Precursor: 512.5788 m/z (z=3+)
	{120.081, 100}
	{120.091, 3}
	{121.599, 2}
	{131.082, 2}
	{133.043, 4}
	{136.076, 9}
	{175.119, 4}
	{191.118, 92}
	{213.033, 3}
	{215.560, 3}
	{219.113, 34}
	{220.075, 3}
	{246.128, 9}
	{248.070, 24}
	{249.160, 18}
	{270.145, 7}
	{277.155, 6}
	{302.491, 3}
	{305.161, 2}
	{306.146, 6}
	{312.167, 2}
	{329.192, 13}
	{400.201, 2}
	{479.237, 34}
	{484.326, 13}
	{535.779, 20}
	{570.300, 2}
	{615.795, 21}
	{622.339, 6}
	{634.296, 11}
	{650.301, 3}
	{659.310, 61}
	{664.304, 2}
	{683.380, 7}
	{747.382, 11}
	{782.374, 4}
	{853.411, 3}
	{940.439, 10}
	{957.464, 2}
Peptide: AFSC[Carbamidomethyl]ISAC[Carbamidomethyl]GPRPGR (prob. 99%)
Modifications: carbamidomethylation on C4 and carbamidomethylation on C8 | Molecular formula: C63H102N22O19S2 | Calculated mass: 1534.7133 Da | Mass error: +0.8 ppm | Bond coverage: 7 of 13 | Neutral mass: 1534.715 Da | Stretches of unproven order: A1-F2, S6-A7, C8-R11, P12-G13
Fragment assignments: y1 (175.119), y3 (329.192), y7^2 (400.201), y9 (957.464), y9^2 (479.237), y10^2 (535.779), y11^2 (615.795), y12^2 (659.310), b2 (219.113), b3 (306.146), y3-17 (312.167), y6-17 (622.339), y7-17 (782.374), y8-17 (853.411), y9-17 (940.439), y12-18^2 (650.301), a2 (191.118), int(SC[Carbamidomethyl]-28) (220.075), int(SC[Carbamidomethyl]) (248.070), imm(F) (120.081), imm(C(cam)) (133.043)

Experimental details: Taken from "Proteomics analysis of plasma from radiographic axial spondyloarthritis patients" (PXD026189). Organism of origin: Homo sapiens. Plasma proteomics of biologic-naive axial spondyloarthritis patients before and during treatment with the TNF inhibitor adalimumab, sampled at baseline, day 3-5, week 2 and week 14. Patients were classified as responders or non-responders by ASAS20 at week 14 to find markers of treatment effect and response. Plasma depleted of six abundant proteins (Hu6 affinity cartridge), short SDS-PAGE migration, single band excised, trypsin digestion, label-free LC-MS/MS on Q Exactive HF. Sample details: material: depleted plasma; treatment: adalimumab; clinical group: axial spondyloarthritis, non-responder. The protease used was trypsin. Acquired on Q Exactive HF.